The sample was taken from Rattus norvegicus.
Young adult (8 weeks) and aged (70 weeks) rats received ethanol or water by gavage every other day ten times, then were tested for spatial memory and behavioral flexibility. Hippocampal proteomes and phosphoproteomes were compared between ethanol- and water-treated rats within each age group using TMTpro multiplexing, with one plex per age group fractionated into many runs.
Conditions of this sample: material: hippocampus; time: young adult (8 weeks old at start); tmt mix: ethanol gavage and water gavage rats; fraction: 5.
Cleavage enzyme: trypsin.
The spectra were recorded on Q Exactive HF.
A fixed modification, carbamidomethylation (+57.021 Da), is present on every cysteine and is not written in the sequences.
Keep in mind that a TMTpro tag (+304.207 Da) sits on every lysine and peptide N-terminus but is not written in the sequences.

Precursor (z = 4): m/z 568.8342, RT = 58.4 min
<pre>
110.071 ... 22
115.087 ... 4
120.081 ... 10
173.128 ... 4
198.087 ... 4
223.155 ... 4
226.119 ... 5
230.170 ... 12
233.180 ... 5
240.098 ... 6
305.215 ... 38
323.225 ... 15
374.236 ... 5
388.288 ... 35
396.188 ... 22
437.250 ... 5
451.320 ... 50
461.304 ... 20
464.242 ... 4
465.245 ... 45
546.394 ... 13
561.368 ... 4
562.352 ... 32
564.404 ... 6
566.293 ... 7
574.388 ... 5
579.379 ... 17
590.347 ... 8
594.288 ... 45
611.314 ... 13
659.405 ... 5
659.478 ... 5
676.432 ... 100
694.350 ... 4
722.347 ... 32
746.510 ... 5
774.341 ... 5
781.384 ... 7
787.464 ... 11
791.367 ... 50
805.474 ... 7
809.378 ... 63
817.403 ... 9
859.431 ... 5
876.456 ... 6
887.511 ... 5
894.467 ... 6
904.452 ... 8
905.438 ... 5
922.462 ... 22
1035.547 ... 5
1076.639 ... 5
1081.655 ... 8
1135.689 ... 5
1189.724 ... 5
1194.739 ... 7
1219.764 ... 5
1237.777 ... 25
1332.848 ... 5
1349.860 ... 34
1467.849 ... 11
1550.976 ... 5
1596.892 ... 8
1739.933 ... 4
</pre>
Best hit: CEQSLLKEPQK
Match probability: 0.99
Calculated monoisotopic mass: 2271.3078 Da | Mass error: -0.1 ppm | Matched intensity: 68% | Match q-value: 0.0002 | Observed mass: 2271.308 Da
Explained peaks:
<pre>
110.071 ... 22 <?>
115.087 ... 4 <?>
120.081 ... 10 <?>
173.128 ... 4 <?>
198.087 ... 4 <?>
223.155 ... 4 <?>
226.119 ... 5 <PQ internal>
230.170 ... 12 <?>
233.180 ... 5 <?>
240.098 ... 6 <?>
305.215 ... 38 <tag ion>
323.225 ... 15 <?>
374.236 ... 5 <?>
388.288 ... 35 <?>
396.188 ... 22 <?>
437.250 ... 5 <a1>
451.320 ... 50 <y1>
461.304 ... 20 <?>
464.242 ... 4 <?>
465.245 ... 45 <b1>
546.394 ... 13 <LK internal>
561.368 ... 4 <y2-H2O>
562.352 ... 32 <y2-NH3>
564.404 ... 6 <?>
566.293 ... 7 <a2>
574.388 ... 5 <?>
579.379 ... 17 <y2>
590.347 ... 8 <?>
594.288 ... 45 <b2>
611.314 ... 13 <?>
659.405 ... 5 <y3-NH3>
659.478 ... 5 <LLK internal>
676.432 ... 100 <y3>
694.350 ... 4 <a3>
722.347 ... 32 <b3>
746.510 ... 5 <SLLK internal>
774.341 ... 5 <?>
781.384 ... 7 <a4>
787.464 ... 11 <y4-H2O>
791.367 ... 50 <b4-H2O>
805.474 ... 7 <y4>
809.378 ... 63 <b4>
817.403 ... 9 <?>
859.431 ... 5 <?>
876.456 ... 6 <?>
887.511 ... 5 <?>
894.467 ... 6 <a5>
904.452 ... 8 <b5-H2O>
905.438 ... 5 <b5-NH3>
922.462 ... 22 <b5>
1035.547 ... 5 <b6>
1076.639 ... 5 <?>
1081.655 ... 8 <?>
1135.689 ... 5 <?>
1189.724 ... 5 <?>
1194.739 ... 7 <?>
1219.764 ... 5 <y5-H2O>
1237.777 ... 25 <y5>
1332.848 ... 5 <y6-H2O>
1349.860 ... 34 <?>
1467.849 ... 11 <b7>
1550.976 ... 5 <y8>
1596.892 ... 8 <b8>
1739.933 ... 4 <?>
</pre>